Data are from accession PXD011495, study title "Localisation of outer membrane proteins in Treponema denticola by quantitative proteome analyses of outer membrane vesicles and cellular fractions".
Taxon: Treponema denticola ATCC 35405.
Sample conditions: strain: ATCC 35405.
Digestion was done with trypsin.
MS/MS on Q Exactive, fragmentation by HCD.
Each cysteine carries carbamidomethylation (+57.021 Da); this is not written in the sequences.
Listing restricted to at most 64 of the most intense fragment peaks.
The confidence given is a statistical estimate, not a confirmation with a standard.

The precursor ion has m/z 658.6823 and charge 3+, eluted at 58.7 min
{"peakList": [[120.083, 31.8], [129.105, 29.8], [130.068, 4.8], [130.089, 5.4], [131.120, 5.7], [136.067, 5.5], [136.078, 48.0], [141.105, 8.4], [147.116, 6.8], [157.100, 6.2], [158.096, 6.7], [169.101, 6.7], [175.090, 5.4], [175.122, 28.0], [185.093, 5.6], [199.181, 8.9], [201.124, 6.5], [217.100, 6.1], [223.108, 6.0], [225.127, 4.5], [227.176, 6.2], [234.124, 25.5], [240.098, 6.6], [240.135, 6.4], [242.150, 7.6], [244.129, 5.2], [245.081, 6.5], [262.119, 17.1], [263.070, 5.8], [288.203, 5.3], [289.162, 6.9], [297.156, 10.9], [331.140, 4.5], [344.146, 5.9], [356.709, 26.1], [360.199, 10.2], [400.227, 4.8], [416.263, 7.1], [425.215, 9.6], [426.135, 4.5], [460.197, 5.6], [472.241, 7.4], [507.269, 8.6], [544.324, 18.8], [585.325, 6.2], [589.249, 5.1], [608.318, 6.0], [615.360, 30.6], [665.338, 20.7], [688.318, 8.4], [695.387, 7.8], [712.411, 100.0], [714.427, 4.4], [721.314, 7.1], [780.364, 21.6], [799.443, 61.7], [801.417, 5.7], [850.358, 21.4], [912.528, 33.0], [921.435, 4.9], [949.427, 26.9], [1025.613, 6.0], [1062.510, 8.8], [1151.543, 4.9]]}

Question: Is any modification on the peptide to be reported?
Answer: None to report.

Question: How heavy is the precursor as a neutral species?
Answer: Neutral mass = 3 × (m/z − 1.00728) = 1973.025 Da.

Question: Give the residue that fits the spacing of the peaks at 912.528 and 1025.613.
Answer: Between the peaks lies a gap of 113.085, matching leucine or isoleucine (L/I), for which the residue mass is 113.084.

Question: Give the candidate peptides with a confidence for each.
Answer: NFSEKDEVILSPAQQIR
Confidence: secure
Runners-up: none in contention

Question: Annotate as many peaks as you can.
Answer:
288.203,y2
416.263,y3
544.324,y4
615.360,y5
712.411,y6
356.709,y6²⁺
799.443,y7
400.227,y7²⁺
912.528,y8
1025.613,y9
262.119,b2
721.314,b6
850.358,b7
949.427,b8
1062.510,b9
695.387,y6-NH3
331.140,b3-H2O
234.124,a2
921.435,a8
185.093,internal SP
199.181,internal IL-CO
201.124,internal LS
227.176,internal IL
242.150,internal QI
244.129,internal KD
297.156,internal PAQ
344.146,internal DEV
425.215,internal PAQQ
472.241,internal KDEV
120.083,immonium F